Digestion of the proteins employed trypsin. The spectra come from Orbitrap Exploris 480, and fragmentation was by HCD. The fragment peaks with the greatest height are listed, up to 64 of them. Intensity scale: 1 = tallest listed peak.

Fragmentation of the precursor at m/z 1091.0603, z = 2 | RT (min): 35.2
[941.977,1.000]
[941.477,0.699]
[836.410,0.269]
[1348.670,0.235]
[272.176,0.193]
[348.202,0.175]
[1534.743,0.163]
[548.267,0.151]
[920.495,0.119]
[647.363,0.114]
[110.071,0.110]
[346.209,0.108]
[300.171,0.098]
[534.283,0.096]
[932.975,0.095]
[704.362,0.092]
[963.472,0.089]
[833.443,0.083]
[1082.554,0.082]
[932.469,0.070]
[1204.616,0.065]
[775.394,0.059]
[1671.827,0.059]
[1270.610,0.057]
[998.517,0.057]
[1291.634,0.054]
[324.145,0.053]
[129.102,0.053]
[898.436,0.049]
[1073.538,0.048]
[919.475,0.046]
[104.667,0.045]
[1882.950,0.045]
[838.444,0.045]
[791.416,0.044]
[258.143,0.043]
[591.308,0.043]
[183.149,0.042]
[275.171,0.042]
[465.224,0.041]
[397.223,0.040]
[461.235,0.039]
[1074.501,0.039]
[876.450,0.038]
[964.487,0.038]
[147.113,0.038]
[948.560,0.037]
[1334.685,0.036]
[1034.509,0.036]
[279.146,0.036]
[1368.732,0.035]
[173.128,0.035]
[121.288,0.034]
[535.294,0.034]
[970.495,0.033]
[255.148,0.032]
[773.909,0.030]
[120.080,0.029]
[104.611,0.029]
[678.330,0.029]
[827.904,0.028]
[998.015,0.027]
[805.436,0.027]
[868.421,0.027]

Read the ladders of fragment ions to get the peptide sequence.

The precursor has m/z 1091.0603 and charge 2+, which gives a neutral mass of 2180.106 Da.

Series: y; read from: C-terminus; start: water plus a proton (19.018):
y1 147.113: +128.095 = K
y2 275.171: +128.058 = Q
y3 346.209: +71.038 = A
y4 461.235: +115.026 = D
y5 548.267: +87.032 = S
y 704.362: +156.095 = tentatively R, or G + V, order unknown
y 775.394: +71.032 = A
y 876.450: +101.056 = T
y 963.472: +87.022 = S
y 1034.509: +71.037 = A
y 1204.616: +170.107 = tentatively A + V, or G + L/I, order unknown
y 1291.634: +87.018 = S
y 1348.670: +57.036 = G
y 1534.743: +186.073 = W
End of the y ladder to MH+: 646.37 = a gap, not read here

b series, N-terminal residue first, counted from a proton (1.007):
b2 300.171: +299.164 = tentatively L/I + W, order unknown
b3 397.223: +97.052 = P
b5 647.363: +250.140 = tentatively H + L/I, order unknown
b6 833.443: +186.080 = W

Together the steps give {299.164}P{250.140}WGS{170.107}ASTA{156.095}SDAQK, with each open stretch written as its mass.

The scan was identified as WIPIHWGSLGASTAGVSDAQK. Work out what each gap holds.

WI weighs 299.163, for the gap of 299.164.
IH weighs 250.143, for the gap of 250.140.
LG weighs 170.106, for the gap of 170.107.
GV weighs 156.090, for the gap of 156.095.
The peptide's calculated mass is 2180.101 Da.

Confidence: 0.99
Assignments: 110.071 immonium H; 129.102 y1-H2O; 147.113 y1; 258.143 y2-NH3; 272.176 a2; 275.171 y2; 300.171 b2; 324.145 internal HW; 346.209 y3; 348.202 internal PIH; 397.223 b3; 461.235 y4; 534.283 internal PIHW; 548.267 y5; 647.363 b5; 704.362 y7; 775.394 y8; 827.904 y17-NH3²⁺; 833.443 b6; 836.410 y17²⁺; 876.450 y9; 932.469 y19-H2O²⁺; 932.975 y19-H2O²⁺+i; 941.477 y19²⁺; 941.977 y19²⁺+i; 963.472 y10; 998.015 y20²⁺; 998.517 y20²⁺+i; 1034.509 y11; 1074.501 y12-NH3; 1082.554 parent-NH3²⁺; 1204.616 y13; 1291.634 y14; 1348.670 y15; 1534.743 y16; 1671.827 y17